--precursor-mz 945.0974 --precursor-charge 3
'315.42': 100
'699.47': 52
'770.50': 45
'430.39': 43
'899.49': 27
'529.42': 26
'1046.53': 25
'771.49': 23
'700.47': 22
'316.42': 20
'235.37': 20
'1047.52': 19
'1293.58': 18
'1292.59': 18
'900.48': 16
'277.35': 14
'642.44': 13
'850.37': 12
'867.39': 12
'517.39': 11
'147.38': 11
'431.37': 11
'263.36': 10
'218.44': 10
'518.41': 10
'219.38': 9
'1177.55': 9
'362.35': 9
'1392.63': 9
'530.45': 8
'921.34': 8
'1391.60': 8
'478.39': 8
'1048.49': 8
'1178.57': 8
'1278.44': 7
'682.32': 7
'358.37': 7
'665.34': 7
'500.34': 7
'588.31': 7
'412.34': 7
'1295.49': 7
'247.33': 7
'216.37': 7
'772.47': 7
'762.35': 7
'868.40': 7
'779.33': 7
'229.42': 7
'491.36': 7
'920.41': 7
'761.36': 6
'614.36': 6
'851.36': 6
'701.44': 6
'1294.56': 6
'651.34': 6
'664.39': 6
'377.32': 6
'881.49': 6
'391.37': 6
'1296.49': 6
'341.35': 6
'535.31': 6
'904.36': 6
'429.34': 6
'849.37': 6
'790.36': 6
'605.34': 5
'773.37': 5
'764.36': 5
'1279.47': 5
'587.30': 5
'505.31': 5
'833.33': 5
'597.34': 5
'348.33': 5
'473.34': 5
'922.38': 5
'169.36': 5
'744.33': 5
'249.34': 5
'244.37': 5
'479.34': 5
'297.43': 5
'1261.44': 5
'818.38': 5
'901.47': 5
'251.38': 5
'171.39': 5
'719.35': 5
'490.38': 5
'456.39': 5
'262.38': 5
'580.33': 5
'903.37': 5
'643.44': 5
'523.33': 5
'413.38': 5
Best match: DFNTGFNAANNEFVDMFEAGIVDPAK
Certainty: 0.99
PTMs: none
Calculated mass: 2832.2701 Da
Cleavages seen: 20 of 25
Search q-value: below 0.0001
Protein match: Chaperonin GroEL 2 (groEL2, Q10WQ4)
Location: 473-498
Measured neutral mass: 2832.270 Da
Peak annotations:
| m/z | ion |
|---|---|
| 147.38 | y1 |
| 218.44 | y2 |
| 235.37 | a2 |
| 263.36 | b2 |
| 315.42 | y3 |
| 377.32 | b3 |
| 412.34 | y4-H2O |
| 430.39 | y4 |
| 431.37 | y4 M+1 |
| 478.39 | b4 |
| 517.39 | b5-H2O |
| 529.42 | y5 |
| 530.45 | y5 M+1 |
| 535.31 | b5 |
| 642.44 | y6 |
| 643.44 | y6 M+1 |
| 664.39 | b6-H2O |
| 665.34 | b6-NH3 |
| 682.32 | b6 |
| 699.47 | y7 |
| 700.47 | y7 M+1 |
| 770.50 | y8 |
| 779.33 | b7-NH3 |
| 849.37 | b8-H2O |
| 850.37 | b8-NH3 |
| 851.36 | b8-NH3 M+1 |
| 867.39 | b8 |
| 868.40 | b8 M+1 |
| 881.49 | y9-H2O |
| 899.49 | y9 |
| 900.48 | y9 M+1 |
| 920.41 | b9-H2O |
| 921.34 | b9-NH3 |
| 922.38 | b9-NH3 M+1 |
| 1046.53 | y10 |
| 1047.52 | y10 M+1 |
| 1177.55 | y11 |
| 1292.59 | y12 |
| 1293.58 | y12 M+1 |
| 1295.49 | b12 |
| 1296.49 | b12 M+1 |
| 1391.60 | y13 |

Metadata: The sample was sourced from Trichodesmium erythraeum IMS101. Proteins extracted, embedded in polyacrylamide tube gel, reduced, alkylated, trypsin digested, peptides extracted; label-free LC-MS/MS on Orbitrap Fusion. The sample: strain: IMS101. Proteolysis was carried out with trypsin. Instrument = Orbitrap Fusion. Low-resolution MS/MS; allow 0.5 m/z on fragment masses.